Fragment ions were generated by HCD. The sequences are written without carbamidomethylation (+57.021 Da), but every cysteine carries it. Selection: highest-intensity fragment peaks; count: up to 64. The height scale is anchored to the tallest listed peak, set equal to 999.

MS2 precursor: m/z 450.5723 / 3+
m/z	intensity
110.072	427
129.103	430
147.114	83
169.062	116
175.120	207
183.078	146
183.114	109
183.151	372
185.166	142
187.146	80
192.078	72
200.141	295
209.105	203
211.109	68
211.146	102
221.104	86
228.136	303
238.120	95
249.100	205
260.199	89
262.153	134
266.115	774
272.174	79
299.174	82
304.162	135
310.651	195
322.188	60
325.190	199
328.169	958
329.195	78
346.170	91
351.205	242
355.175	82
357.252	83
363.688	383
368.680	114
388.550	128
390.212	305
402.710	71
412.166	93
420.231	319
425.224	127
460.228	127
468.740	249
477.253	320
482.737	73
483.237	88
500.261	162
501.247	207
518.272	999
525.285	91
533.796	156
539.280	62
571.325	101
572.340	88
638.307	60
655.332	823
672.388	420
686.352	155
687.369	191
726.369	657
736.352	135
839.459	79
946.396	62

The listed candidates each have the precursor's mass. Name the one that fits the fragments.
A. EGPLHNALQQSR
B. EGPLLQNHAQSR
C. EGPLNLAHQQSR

The answer is C. The number of matched b and y ions is 6 for A, 5 for B and 12 for C.

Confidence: confident
Labelled peaks:
175.120,y1
262.153,y2
390.212,y3
518.272,y4
655.332,y5
328.169,y5^2+
726.369,y6
363.688,y6^2+
839.459,y7
420.231,y7^2+
477.253,y8^2+
533.796,y9^2+
388.550,y10^3+
500.261,y4-H2O
501.247,y4-NH3
638.307,y5-NH3
355.175,y6-NH3^2+
468.740,y8-NH3^2+
525.285,y9-NH3^2+
169.062,b2-H2O
266.115,b3-H2O
183.151,int PL-CO
200.141,int LN-CO
209.105,int AH
211.146,int PL
228.136,int LN
299.174,int NLA
322.188,int LAH
325.190,int PLN
110.072,H immonium